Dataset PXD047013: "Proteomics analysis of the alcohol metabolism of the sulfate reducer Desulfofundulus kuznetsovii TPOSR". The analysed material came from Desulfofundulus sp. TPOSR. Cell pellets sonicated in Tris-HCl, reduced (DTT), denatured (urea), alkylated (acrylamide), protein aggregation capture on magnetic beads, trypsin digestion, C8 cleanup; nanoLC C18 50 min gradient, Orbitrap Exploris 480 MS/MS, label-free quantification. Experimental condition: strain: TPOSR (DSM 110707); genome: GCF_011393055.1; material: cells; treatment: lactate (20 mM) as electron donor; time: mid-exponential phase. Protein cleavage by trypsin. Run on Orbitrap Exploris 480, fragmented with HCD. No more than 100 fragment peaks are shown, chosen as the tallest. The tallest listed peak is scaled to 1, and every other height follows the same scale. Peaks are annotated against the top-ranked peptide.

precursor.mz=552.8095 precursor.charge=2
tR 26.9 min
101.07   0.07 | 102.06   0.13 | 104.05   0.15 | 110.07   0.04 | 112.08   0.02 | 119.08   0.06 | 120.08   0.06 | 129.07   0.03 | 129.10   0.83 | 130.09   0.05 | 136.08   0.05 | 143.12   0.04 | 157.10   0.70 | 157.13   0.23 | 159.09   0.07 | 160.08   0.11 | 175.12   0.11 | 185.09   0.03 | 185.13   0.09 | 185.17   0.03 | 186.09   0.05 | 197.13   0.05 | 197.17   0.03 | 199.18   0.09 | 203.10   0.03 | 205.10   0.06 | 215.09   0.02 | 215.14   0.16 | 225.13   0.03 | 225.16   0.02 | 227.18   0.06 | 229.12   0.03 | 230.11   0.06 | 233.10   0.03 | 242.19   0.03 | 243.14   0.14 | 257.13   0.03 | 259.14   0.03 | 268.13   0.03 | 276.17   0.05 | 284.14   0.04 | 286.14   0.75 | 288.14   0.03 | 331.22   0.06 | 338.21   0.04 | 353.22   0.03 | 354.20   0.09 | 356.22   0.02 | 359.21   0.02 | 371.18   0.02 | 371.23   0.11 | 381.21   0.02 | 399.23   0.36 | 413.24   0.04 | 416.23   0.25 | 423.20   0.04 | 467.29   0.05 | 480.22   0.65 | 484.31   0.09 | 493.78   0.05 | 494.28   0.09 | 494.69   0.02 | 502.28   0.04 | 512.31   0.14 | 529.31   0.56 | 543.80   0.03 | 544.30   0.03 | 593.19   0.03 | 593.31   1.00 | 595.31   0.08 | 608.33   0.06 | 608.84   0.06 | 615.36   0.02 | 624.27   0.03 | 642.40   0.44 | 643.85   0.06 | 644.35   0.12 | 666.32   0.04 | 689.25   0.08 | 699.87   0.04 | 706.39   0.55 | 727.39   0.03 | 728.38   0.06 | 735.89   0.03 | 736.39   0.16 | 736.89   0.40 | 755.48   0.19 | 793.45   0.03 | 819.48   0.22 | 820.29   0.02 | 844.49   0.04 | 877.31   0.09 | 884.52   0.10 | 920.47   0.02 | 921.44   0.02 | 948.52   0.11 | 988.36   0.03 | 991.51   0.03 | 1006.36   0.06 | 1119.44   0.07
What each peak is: y1 +R at 175.12, y2 +T at 276.17, y3 +M(+15.99) at 423.20, y4 +G at 480.22, y5 +I at 593.31, y6 +I at 706.39, y7 +L at 819.48, y8 +E at 948.52, b2 +GV at 157.10, b3 +E at 286.14, b4 +L at 399.23, b5 +I at 512.31, y2-NH3 at 259.14, y3-CH4SO at 359.21, y4-CH4SO at 416.23, y5-CH4SO at 529.31, y6-CH4SO at 642.40, y7-CH4SO at 755.48, y8-CH4SO at 884.52, b3-H2O at 268.13, b4-H2O at 381.21, a2 at 129.10, a4 at 371.23, a5 at 484.31, parent-NH3(2+) at 544.30, LI-CO internal at 199.18, EL-CO internal at 215.14, EL-H2O internal at 225.13, LI internal at 227.18, VE internal at 229.12, EL internal at 243.14, ELI-H2O internal at 338.21, ELI internal at 356.22, imm E at 102.06, imm M at 104.05
Shortlist:
1) GVELIIGM(+15.99)TR (very high, 99%)
PTMs: oxidation on M8; Monoisotopic mass: 1103.6009 Da; Cleavages seen: 8 of 9; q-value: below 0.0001; From protein: Acetyltransferase (SAMN02745219_01243, A0A1M6ELP2); Neutral mass: 1103.604 Da; Order taken from the database: G1-V2